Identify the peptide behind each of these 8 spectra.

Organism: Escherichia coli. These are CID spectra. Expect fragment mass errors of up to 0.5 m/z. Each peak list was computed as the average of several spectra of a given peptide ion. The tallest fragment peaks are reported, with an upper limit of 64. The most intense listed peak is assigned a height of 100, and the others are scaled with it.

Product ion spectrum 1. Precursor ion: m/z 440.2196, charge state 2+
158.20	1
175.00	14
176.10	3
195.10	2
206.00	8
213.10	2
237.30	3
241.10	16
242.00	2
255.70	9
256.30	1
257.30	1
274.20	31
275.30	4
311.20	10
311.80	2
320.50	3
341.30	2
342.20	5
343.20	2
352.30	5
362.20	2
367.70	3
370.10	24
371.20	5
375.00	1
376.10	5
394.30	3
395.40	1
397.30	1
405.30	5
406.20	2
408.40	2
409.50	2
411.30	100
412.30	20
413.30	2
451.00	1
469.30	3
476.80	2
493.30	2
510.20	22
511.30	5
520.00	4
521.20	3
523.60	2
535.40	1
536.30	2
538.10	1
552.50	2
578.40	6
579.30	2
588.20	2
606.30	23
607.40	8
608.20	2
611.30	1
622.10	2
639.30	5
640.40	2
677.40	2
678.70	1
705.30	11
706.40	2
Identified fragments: 175.00 = y1; 213.10 = a2; 241.10 = b2; 255.70 = y4^2+; 274.20 = y2; 311.20 = y5-H2O^2+; 342.20 = a3; 370.10 = b3; 371.20 = b3 iso1; 394.30 = y3-NH3; 411.30 = y3; 412.30 = y3 iso1; 469.30 = b4; 510.20 = y4; 511.30 = y4 iso1; 588.20 = b5-H2O; 606.30 = b5; 607.40 = b5 iso1; 639.30 = y5; 640.40 = y5 iso1; 705.30 = b6; 706.40 = b6 iso1
Suggested sequence: Q[Gln->pyro-Glu]EEVHVR
Conf.: 99%

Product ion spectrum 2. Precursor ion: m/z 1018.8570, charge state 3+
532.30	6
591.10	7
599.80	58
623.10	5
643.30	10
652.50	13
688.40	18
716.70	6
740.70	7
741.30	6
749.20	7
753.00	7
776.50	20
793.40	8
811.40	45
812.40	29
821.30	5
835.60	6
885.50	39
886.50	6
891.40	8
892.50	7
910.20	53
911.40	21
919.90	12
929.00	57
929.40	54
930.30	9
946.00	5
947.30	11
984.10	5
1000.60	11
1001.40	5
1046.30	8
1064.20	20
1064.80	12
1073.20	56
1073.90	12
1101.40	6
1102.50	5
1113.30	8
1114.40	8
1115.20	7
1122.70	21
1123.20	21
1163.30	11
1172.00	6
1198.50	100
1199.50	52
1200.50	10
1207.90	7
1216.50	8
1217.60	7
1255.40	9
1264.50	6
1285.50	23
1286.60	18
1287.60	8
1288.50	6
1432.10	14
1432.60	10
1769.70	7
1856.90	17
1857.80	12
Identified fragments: 532.30 = y5; 599.80 = y11^2+; 643.30 = y12^2+; 716.70 = y13^2+; 740.70 = b17^2+; 776.50 = b18^2+ or y7; 793.40 = b10-H2O; 811.40 = b10; 812.40 = b10 iso1; 885.50 = b20^2+; 891.40 = y8; 910.20 = b11; 919.90 = b21-H2O^2+; 929.00 = b21^2+; 1073.20 = y21^2+; 1101.40 = y10; 1102.50 = y10 iso1; 1122.70 = y22^2+; 1172.00 = y23^2+; 1198.50 = y11; 1199.50 = y11 iso1; 1207.90 = y24^2+; 1285.50 = y12; 1286.60 = y12 iso1; 1432.60 = y13; 1769.70 = b20; 1856.90 = b21; 1857.80 = b21 iso1
Suggested sequence: SGVGGGILAVVPGVM[Oxidation]GIAAFSPPLDEDGNSVR
Conf.: 90%

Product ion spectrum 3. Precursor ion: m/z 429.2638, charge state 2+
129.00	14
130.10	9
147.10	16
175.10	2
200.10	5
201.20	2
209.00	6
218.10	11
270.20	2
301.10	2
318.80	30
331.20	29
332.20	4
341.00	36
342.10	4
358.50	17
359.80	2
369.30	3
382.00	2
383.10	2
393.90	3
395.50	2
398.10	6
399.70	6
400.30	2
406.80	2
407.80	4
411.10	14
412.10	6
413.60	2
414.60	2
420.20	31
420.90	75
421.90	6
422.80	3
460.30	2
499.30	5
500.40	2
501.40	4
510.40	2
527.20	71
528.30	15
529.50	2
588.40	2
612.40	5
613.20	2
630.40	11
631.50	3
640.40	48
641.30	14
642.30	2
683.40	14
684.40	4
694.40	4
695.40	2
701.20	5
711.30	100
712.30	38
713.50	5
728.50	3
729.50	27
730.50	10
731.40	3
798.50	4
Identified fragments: 129.00 = a1 or y1-H2O; 147.10 = y1; 200.10 = y2-H2O; 218.10 = y2; 270.20 = b2; 331.20 = y3; 420.20 = p-H2O^2+; 460.30 = y4; 499.30 = a4; 527.20 = b4; 528.30 = b4 iso1; 640.40 = b5; 641.30 = b5 iso1; 683.40 = y6-H2O or a6; 694.40 = b6-NH3; 695.40 = b6-NH3 iso1; 711.30 = b6; 712.30 = b6 iso1
Suggested sequence: RLQELAK
Conf.: 99%

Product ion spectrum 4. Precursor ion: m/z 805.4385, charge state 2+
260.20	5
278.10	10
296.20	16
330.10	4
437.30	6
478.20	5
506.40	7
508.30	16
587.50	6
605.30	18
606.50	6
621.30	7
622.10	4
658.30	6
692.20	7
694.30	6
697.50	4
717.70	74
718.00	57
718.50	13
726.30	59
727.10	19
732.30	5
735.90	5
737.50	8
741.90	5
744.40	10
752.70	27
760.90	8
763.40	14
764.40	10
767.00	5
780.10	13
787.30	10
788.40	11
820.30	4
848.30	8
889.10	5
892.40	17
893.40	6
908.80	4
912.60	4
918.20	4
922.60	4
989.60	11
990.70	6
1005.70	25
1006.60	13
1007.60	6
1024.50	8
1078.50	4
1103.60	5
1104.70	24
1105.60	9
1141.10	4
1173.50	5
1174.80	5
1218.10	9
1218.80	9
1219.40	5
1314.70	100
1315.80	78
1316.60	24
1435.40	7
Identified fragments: 278.10 = b3-H2O; 296.20 = b3; 437.30 = y3; 478.20 = a5; 506.40 = b5; 508.30 = y4; 605.30 = b6; 621.30 = y5; 717.70 = y13-H2O^2+; 726.30 = y13^2+; 763.40 = y7; 892.40 = y8; 893.40 = y8 iso1; 989.60 = b10; 990.70 = b10 iso1; 1005.70 = y9; 1006.60 = y9 iso1; 1104.70 = y10; 1105.60 = y10 iso1; 1314.70 = y12; 1315.80 = y12 iso1
Suggested sequence: SAHPLVIEAALAFDR
Conf.: 99%

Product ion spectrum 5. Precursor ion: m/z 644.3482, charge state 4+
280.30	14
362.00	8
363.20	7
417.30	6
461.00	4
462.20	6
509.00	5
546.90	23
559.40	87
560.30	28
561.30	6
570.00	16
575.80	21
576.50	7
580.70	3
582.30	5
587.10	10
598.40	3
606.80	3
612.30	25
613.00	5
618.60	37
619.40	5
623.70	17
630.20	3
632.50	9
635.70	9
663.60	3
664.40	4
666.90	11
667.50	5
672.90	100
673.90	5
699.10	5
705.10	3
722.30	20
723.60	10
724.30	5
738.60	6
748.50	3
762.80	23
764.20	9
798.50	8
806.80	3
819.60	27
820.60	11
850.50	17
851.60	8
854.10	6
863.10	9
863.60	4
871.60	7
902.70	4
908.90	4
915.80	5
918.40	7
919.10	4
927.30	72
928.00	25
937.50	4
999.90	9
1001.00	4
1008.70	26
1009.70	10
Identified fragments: 280.30 = y5^2+; 362.00 = y6^2+; 462.20 = y4; 546.90 = b14^3+; 559.40 = y5; 560.30 = y5 iso1; 575.80 = b15^3+; 598.40 = b5; 618.60 = b16^3+; 663.60 = b11^2+; 672.90 = b17^3+ or y12-H2O^2+; 722.30 = y6; 738.60 = y13^2+; 762.80 = b13^2+; 819.60 = b14^2+; 850.50 = y7; 851.60 = y7 iso1; 863.10 = b15^2+; 927.30 = b16^2+; 937.50 = y8; 1008.70 = b17^2+
Suggested sequence: VDLNRPM[Oxidation]KEILAQLSQYPVSTR
Conf.: 99%

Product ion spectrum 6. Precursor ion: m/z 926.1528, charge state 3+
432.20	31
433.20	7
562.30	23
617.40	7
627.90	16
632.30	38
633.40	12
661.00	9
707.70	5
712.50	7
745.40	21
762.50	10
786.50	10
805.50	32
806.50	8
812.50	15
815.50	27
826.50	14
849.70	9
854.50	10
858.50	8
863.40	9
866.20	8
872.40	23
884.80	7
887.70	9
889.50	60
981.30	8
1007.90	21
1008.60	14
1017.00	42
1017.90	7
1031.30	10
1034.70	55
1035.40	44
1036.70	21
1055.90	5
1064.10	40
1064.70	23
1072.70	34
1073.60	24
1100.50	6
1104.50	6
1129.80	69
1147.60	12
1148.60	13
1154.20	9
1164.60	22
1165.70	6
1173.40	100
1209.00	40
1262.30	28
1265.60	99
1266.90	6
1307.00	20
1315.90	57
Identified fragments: 432.20 = y4; 433.20 = y4 iso1; 632.30 = y6; 633.40 = y6 iso1; 745.40 = y7; 815.50 = b16^2+; 866.20 = y18^2+; 872.40 = b17^2+; 1034.70 = y10; 1036.70 = y21-H2O^2+; 1064.10 = b21-H2O^2+; 1072.70 = b21^2+; 1129.80 = b22^2+; 1147.60 = y11; 1173.40 = b23^2+; 1209.00 = b24^2+; 1265.60 = b25^2+; 1315.90 = b26^2+
Suggested sequence: SHLM[Oxidation]SDVPYGVLLSGGLDSSIISAITK
Conf.: 90%

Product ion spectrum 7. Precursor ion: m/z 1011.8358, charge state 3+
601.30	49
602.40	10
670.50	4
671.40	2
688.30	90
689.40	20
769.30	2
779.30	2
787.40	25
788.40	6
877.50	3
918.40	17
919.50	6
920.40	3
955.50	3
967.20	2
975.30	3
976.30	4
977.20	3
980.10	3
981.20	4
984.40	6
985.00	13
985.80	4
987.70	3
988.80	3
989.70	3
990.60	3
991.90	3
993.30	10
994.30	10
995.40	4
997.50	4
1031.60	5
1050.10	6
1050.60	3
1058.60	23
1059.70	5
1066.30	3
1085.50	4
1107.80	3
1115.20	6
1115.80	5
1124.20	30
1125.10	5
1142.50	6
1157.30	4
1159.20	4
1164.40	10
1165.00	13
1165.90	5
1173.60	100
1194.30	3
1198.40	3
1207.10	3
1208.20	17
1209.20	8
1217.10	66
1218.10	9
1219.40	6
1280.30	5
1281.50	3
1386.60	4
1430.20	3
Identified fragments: 601.30 = y5; 602.40 = y5 iso1; 688.30 = y6; 779.30 = y13^2+; 787.40 = y7; 788.40 = y7 iso1; 877.50 = y15^2+; 918.40 = y8; 919.50 = y8 iso1; 955.50 = y16^2+; 993.30 = b16-H2O^2+ or b16-NH3^2+; 1031.60 = y9; 1058.60 = b17^2+; 1085.50 = y18^2+; 1124.20 = b18^2+; 1142.50 = y19^2+; 1164.40 = b19-H2O^2+; 1173.60 = b19^2+; 1207.10 = y20^2+; 1208.20 = b20-H2O^2+; 1217.10 = b20^2+; 1386.60 = b23^2+; 1430.20 = b24^2+
Suggested sequence: VFNFIENPYRPVTFDYLMVSPQNSR
Conf.: 99%

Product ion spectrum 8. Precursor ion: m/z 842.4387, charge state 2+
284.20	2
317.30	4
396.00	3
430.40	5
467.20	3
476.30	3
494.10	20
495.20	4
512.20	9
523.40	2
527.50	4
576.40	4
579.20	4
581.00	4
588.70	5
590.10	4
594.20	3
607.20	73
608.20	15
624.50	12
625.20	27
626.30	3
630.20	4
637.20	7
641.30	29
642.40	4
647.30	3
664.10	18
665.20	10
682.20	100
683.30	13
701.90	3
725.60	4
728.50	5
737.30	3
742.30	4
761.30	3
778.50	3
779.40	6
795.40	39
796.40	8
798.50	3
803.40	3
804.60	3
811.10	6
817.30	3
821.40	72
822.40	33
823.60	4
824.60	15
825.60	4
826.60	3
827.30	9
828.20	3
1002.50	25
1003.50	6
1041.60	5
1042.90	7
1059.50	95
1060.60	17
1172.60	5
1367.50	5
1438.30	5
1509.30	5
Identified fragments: 494.10 = b5-H2O; 512.20 = b5; 607.20 = b6-H2O; 625.20 = b6; 626.30 = b6 iso1; 641.30 = y6; 642.40 = y6 iso1; 682.20 = b7; 683.30 = b7 iso1; 701.90 = y13^2+; 737.30 = y14^2+; 742.30 = y7; 821.40 = y8-H2O; 822.40 = y8-H2O iso1; 827.30 = b8-H2O; 828.20 = b8-H2O iso1; 1002.50 = y9; 1003.50 = y9 iso1; 1041.60 = y10-H2O; 1059.50 = y10; 1060.60 = y10 iso1; 1172.60 = y11; 1367.50 = b13
Suggested sequence: Q[Gln->pyro-Glu]VAETIGYPTPNLAAR
Conf.: 99%